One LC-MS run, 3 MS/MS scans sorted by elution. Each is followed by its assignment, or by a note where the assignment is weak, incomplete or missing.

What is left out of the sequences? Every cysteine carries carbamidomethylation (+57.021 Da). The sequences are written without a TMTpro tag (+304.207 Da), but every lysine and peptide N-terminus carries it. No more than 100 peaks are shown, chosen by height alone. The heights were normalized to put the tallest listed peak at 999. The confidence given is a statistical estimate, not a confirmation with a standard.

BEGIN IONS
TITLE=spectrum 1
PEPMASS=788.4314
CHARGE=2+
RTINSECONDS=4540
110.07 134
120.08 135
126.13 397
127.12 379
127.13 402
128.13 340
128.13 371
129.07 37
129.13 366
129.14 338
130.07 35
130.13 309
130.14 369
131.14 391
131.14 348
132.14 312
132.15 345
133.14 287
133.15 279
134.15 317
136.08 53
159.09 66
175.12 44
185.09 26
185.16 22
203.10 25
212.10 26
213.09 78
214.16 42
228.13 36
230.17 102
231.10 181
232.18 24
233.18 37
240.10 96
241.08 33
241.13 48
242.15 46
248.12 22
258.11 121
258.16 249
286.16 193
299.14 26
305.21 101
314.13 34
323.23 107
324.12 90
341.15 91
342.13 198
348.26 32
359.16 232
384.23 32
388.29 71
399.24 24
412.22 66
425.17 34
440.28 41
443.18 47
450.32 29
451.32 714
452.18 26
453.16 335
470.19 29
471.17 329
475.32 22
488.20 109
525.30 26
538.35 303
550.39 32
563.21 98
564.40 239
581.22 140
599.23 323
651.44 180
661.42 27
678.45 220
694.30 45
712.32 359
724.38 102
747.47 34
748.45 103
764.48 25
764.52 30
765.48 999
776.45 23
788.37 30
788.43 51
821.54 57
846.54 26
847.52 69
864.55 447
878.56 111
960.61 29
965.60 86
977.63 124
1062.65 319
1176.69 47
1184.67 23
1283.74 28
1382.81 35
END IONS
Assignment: unassigned
Observed mass: 1574.848 Da

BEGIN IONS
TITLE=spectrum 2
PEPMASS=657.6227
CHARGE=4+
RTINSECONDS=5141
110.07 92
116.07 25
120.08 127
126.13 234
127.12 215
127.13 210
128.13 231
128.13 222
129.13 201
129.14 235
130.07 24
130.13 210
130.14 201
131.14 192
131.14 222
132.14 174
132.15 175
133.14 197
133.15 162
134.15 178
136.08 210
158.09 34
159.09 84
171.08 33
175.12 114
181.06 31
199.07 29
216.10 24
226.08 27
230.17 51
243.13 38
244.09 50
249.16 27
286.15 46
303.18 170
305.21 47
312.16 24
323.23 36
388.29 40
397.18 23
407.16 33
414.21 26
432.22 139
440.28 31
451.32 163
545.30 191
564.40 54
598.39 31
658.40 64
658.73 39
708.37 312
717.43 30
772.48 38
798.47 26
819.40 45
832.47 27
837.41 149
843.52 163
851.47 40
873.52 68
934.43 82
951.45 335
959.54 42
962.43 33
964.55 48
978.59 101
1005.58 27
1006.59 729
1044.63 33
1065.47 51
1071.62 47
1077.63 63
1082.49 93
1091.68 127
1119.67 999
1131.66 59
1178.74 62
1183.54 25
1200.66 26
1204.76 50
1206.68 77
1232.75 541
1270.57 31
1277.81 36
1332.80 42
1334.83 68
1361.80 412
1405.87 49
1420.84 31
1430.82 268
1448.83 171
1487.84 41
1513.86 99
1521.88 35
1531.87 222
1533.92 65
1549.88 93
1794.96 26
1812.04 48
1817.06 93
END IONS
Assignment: no reliable match
Observed mass: 2626.462 Da

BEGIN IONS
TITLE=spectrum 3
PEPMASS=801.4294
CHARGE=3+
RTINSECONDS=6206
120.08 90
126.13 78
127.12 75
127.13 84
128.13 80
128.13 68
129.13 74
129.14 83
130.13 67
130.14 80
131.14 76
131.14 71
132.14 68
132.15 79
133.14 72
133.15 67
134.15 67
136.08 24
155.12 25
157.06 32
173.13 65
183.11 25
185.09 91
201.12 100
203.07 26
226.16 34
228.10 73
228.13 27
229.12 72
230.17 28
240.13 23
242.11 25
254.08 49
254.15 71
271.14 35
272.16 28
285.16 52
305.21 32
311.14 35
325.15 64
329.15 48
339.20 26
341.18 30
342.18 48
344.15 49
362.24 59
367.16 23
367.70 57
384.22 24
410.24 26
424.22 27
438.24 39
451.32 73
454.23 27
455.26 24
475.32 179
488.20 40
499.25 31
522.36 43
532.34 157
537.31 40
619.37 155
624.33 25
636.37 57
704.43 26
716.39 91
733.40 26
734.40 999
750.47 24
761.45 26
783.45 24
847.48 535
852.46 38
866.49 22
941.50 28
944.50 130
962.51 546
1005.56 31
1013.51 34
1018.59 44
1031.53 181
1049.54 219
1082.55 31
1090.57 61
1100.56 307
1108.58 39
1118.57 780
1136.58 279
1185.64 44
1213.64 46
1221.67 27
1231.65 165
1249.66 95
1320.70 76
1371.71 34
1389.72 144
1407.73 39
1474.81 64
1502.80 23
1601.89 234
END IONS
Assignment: none found
Observed mass: 2401.266 Da

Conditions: Sampled organism(s): Rattus norvegicus. Recorded for this sample: material: hippocampus; time: young adult (8 weeks old at start); tmt mix: ethanol gavage and water gavage rats; fraction: 14. The digest was prepared with trypsin. Spectra were acquired on Q Exactive HF.